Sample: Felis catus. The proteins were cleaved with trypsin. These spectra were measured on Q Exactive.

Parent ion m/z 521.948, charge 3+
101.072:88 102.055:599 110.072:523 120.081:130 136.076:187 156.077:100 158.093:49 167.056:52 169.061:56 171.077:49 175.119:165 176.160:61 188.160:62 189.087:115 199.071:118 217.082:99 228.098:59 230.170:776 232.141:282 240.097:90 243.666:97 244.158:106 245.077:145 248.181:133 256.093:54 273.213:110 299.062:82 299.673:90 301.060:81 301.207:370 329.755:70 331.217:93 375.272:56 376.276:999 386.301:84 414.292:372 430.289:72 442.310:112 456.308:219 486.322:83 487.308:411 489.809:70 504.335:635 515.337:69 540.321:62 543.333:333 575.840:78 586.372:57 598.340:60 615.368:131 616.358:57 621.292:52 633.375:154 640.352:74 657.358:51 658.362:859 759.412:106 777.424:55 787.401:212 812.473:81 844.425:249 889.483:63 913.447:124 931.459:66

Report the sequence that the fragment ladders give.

A neutral mass of 1562.822 Da follows from the precursor at m/z 521.948 with charge 3+.

y ions in order from the C-terminus, measured from water plus a proton (19.018):
y1 376.276: +357.258 = K(+229.16)
y2 504.335: +128.059 = Q
y3 633.375: +129.040 = E
y5 777.424: +144.049 = tentatively G + S, order unknown
What is left from the last y ion to MH+: 786.41 = a gap (residues unknown)

Reading from the N-terminal end, the b series starts at a proton (1.007):
b1 301.207: +300.200 = A with the terminal +229.16
b2 414.292: +113.085 = L/I
b3 543.333: +129.041 = E
b4 658.362: +115.029 = D
b5 787.401: +129.039 = E
b6 844.425: +57.024 = G
b7 931.459: +87.034 = S
Gap between the last b ion and the whole peptide (MH+, less water): 614.36 = a gap (residues unknown)

The spectrum matches [TMT6plex]-AIEDEGSEQK[TMT6plex], whose calculated mass is 1562.819 Da. Note that the steps do not separate L from I.

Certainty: 0.99
Identified fragments: y1+ 376.276 | y2+ 504.335 | y3+ 633.375 | y5+ 777.424 | b1+ 301.207 | b2+ 414.292 | b3+ 543.333 | b4+ 658.362 | b5+ 787.401 | b6+ 844.425 | b7+ 931.459 | y2-H2O+ 486.322 | y2-NH3+ 487.308 | y2-NH3++ 244.158 | y3-H2O+ 615.368 | b4-H2O+ 640.352 | b7-H2O+ 913.447 | a1+ 273.213 | a3+ 515.337 | a5+ 759.412 | int(SE-CO) 189.087 | int(SE-H2O) 199.071 | int(SE) 217.082 | int(ED) 245.077 | Imm-Q 101.072 | Imm-E 102.055 | tag ion 230.170